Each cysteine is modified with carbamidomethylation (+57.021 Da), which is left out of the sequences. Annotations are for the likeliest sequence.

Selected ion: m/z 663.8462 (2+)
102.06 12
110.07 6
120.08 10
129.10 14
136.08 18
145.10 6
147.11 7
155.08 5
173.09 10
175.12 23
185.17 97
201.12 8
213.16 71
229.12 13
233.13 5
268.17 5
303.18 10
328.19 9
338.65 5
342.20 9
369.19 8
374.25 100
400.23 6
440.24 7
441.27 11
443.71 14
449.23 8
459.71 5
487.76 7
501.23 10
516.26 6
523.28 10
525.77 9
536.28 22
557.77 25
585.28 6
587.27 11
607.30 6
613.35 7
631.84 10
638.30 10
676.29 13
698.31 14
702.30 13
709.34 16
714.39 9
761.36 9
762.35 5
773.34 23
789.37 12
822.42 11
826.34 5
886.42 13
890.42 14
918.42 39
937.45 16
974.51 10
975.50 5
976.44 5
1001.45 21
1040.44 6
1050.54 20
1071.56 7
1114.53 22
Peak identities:
- y1 +R, 175.12
- y2 +Q, 303.18
- y3 +H, 440.24
- y4 +M[Oxidation], 587.27
- y5 +D, 702.30
- y6 +A, 773.34
- y7 +L, 886.42
- y7++, 443.71
- y8 +D, 1001.45
- y8++, 501.23
- y9 +L, 1114.53
- y9++, 557.77
- y10++ +V, 607.30
- b2 +LV, 213.16
- b4 +LD, 441.27
- y4-CH4SO, 523.28
- y5-CH4SO, 638.30
- y6-CH4SO, 709.34
- y7-CH4SO, 822.42
- y8-CH4SO, 937.45
- y9-CH4SO, 1050.54
- y9-CH4SO++, 525.77
- a2, 185.17
- p-CH4SO++, 631.84
- int(LD-CO), 201.12
- int(LD), 229.12
- int(VLD), 328.19
- int(LDL), 342.20
- imm. H, 110.07
Likeliest peptide: LVLDLADM[Oxidation]HQR
Reliability: firm, 99%
PTMs: oxidation on M8 | Formula: C56H95N17O18S | Theoretical neutral mass: 1325.6762 Da | Bond coverage: 10 of 10 | From protein: Proteasome subunit alpha type (Esi_0022_0053, D8LID9) | Position in protein: 108-118 | Organism: Ectocarpus siliculosus | Measured neutral mass: 1325.678 Da | Stretches of unproven order: none

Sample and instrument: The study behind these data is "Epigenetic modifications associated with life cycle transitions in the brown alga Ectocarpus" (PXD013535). This sample is of Ectocarpus siliculosus origin. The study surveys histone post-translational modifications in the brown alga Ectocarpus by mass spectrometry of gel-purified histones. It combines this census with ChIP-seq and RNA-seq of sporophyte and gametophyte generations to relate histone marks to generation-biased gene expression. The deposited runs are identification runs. Sample conditions: strain: Ec32; material: histones from isolated nuclei; extract: acid-extracted histones, SDS-PAGE gel band, protease digest. Enzyme: trypsin. Data were collected with HCD fragmentation on Q Exactive HF-X.